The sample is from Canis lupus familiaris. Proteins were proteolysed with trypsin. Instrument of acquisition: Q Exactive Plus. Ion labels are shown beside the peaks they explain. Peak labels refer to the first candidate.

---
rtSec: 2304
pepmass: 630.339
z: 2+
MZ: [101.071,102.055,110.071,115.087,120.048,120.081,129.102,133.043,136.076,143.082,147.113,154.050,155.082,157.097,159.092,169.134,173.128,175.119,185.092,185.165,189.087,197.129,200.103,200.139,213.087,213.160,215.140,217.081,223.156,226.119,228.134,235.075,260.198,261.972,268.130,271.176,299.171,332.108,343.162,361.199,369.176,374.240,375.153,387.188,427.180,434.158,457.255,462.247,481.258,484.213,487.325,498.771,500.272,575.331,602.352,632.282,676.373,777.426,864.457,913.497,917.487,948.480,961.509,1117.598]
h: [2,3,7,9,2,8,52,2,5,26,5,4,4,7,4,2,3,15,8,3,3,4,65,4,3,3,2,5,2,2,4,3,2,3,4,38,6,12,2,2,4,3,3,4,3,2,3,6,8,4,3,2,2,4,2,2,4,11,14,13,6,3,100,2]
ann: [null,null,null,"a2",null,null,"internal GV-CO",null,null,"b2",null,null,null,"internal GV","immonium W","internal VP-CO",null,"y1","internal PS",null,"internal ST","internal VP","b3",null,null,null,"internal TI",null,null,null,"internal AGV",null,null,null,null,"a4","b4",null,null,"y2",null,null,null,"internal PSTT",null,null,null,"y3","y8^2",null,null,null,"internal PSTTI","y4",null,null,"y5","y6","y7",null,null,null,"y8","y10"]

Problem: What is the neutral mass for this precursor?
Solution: Result 1258.663 Da; calc: (m/z − 1.00728) × 2.

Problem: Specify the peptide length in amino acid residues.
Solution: It contains 12 residues.

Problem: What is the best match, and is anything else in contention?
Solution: AAGVPSTTITWR, probability 99%

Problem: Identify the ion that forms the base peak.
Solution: m/z: 961.509 | Ion: y8 | Description: the last 8 residues (PSTTITWR), charge 1+

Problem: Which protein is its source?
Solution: Basement membrane-specific heparan sulfate proteoglycan core protein (HSPG2, A0A8C0RAX9), residues 1918 to 1929 (other genes whose proteins hold it: 1).